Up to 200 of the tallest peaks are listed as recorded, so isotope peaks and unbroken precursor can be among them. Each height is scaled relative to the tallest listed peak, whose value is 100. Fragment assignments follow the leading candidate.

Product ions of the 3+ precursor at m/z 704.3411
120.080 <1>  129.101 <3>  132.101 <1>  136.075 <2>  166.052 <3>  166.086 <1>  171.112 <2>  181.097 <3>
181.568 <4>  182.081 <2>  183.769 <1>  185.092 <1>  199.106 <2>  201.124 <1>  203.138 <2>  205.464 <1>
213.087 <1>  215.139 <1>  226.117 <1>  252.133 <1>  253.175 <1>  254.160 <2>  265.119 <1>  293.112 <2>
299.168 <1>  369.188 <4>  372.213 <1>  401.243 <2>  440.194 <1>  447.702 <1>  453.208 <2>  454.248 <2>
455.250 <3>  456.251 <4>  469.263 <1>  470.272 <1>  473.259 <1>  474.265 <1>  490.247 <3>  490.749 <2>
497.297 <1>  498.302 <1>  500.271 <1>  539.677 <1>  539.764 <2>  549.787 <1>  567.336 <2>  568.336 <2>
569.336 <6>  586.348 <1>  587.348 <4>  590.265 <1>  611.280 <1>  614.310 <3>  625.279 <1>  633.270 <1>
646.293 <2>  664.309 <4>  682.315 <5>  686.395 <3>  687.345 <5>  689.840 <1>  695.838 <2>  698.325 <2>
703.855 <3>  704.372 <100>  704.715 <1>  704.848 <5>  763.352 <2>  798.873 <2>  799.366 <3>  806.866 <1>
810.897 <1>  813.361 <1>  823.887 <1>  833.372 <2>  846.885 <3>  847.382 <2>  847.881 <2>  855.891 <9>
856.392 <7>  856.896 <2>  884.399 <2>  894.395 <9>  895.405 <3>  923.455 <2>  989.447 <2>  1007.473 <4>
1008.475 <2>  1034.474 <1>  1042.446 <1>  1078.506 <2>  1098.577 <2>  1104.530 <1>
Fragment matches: 132.10 = y1, 203.14 = y2, 401.24 = y4, 447.70 = b9²⁺, 453.21 = b4, 539.76 = b11²⁺, 611.28 = b6, 664.31 = b7-H2O, 682.32 = b7, 689.84 = b14²⁺, 698.33 = precursor-H2O³⁺, 763.35 = b15²⁺, 798.87 = b16²⁺, 846.89 = b17-H2O²⁺, 847.38 = b17-H2O²⁺+i, 847.88 = b17-H2O²⁺+2i, 855.89 = b17²⁺, 856.39 = b17²⁺+i, 856.90 = b17²⁺+2i, 894.40 = b9, 895.41 = b9+i, 1007.47 = b10, 1008.48 = b10+i, 1078.51 = b11, 1104.53 = y11
ID: ESVHGTAPDIAGKDM[+15.9949]ANPTAL
Match confidence: 99%
Mods: oxidation on M15
Chemical formula: C88H143N25O33S
Mass error: +0.7 ppm
Share of listed intensity explained: 24%
Bonds covered: 12 of 20
Neutral mass: 2110.001 Da
Order not shown by the fragments: E1-H4, G5-T6, P8-D9, G12-D14, P18-T19

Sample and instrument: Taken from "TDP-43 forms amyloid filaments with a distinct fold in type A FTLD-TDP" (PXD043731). Source organism: Homo sapiens. Digest: chymotrypsin. How were the spectra acquired? On Orbitrap Eclipse, using HCD.